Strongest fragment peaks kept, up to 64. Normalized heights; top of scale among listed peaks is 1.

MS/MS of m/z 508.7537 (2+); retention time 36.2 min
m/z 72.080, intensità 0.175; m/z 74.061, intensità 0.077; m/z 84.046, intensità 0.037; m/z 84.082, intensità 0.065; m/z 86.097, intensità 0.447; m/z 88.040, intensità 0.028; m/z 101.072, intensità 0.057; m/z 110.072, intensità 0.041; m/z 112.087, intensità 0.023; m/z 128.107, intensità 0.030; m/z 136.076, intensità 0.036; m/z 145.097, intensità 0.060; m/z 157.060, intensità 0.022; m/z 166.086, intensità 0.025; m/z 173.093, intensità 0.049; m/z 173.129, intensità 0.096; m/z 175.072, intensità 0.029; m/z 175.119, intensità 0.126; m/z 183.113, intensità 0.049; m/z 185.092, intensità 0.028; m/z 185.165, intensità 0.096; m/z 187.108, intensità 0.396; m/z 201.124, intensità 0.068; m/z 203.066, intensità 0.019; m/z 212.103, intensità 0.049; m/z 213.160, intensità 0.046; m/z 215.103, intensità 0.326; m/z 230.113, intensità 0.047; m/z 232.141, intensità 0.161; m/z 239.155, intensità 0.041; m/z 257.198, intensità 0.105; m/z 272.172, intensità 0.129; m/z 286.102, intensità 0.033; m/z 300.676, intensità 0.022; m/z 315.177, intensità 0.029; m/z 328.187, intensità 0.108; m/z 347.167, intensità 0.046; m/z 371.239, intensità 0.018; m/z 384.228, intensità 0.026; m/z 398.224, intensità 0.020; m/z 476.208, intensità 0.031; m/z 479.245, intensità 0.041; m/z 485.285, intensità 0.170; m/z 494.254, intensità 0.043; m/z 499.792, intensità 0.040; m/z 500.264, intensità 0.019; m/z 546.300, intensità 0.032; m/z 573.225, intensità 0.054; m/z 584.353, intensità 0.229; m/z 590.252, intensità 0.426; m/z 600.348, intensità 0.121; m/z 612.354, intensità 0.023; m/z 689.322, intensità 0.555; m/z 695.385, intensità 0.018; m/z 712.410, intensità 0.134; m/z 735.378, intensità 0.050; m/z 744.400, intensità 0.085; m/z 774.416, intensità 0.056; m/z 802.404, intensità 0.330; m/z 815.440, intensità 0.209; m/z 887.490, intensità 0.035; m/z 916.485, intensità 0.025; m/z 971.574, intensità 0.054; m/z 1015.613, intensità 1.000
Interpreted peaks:
m/z 175.119: y1
m/z 232.141: y2
m/z 347.167: y3
m/z 476.208: y4
m/z 590.252: y5
m/z 689.322: y6
m/z 802.404: y7
m/z 215.103: b2
m/z 328.187: b3
m/z 573.225: y5-NH3
m/z 88.040: a1
m/z 187.108: a2
m/z 185.165: VI-CO internal
m/z 213.160: VI internal
m/z 72.080: immonium V
m/z 84.046: immonium E-H2O
m/z 86.097: immonium L/I
m/z 112.087: immonium R-NH3
Putative peptide: DVIVNEDGR - near certain, 99%
Modified residues: none | Formula: C41H69N13O17 | Calculated mass: 1015.4934 Da | Intensity explained: 48% | Organism: Homo sapiens | Measured neutral mass: 1015.493 Da

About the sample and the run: Sample organism: Homo sapiens. Experimental condition: extract: MHC class I immunoprecipitated peptides. The peptides under study were measured in the absence of a protease digestion step. What were the spectra measured on? orbitrap.